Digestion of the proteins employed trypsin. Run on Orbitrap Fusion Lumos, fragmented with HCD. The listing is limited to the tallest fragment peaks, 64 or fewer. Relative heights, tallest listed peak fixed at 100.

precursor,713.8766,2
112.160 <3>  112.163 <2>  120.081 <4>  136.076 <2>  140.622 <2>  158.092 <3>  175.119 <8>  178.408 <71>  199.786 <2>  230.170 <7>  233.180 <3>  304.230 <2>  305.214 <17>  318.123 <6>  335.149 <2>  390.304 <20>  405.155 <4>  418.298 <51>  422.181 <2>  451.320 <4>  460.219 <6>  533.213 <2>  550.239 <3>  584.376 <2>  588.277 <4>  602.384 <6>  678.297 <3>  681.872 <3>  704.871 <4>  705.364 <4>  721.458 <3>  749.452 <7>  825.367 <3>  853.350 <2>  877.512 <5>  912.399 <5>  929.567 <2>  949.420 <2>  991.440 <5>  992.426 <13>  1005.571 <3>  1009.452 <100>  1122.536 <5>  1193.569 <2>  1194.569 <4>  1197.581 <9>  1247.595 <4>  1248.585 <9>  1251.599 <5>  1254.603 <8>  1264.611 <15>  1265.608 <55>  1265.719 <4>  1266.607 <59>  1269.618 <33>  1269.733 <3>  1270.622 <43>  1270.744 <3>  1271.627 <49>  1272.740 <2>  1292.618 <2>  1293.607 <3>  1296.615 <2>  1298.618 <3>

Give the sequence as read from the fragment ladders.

Since the precursor at m/z 713.8766 has charge 2+, its neutral mass is 1425.739 Da.

y series, read from the C-terminus, beginning at water plus a proton (19.018):
y1 175.119: +156.101 = R
y2 335.149: +160.030 = C(+57.02)
y3 422.181: +87.032 = S
y4 550.239: +128.058 = Q
y5 678.297: +128.058 = Q
y6 825.367: +147.070 = F
y7 912.399: +87.032 = S
y8 1009.452: +97.053 = P
Spacing between the final y ion and MH+: 417.29 = L/I with the terminal +304.21

b ions, from the N-terminus, starting at a proton (1.007):
b1 418.298: +417.291 = L/I with the terminal +304.21
b3 602.384: +184.086 = perhaps P + S (order unknown)
b4 749.452: +147.068 = F
b5 877.512: +128.060 = Q
b6 1005.571: +128.059 = Q
From the final b ion to the full peptide (MH+, water subtracted): 403.16 = an unresolved gap

[+304.2071]-LPSFQQSC[+57.0215]R matches; calculated mass 1425.736 Da. The ladders do not distinguish L from I.

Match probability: 0.99
Peaks accounted for: y8 (1009.452) | b1 (418.298) | a1 (390.304) | tag ion (305.214) | y8-17 (992.426) | y1 (175.119) | b4 (749.452) | int PSFQ (460.219) | y2-17 (318.123) | b3 (602.384) | y8-18 (991.440) | b5 (877.512) | y7 (912.399) | precursor-18^2 (704.871) | precursor-17^2 (705.364) | y3-17 (405.155) | imm F (120.081) | int PSFQQ (588.277) | y6 (825.367) | y4 (550.239) | y5 (678.297) | b6 (1005.571) | y1-17 (158.092) | a4 (721.458) | y3 (422.181) | y2 (335.149) | b3-18 (584.376) | y4-17 (533.213)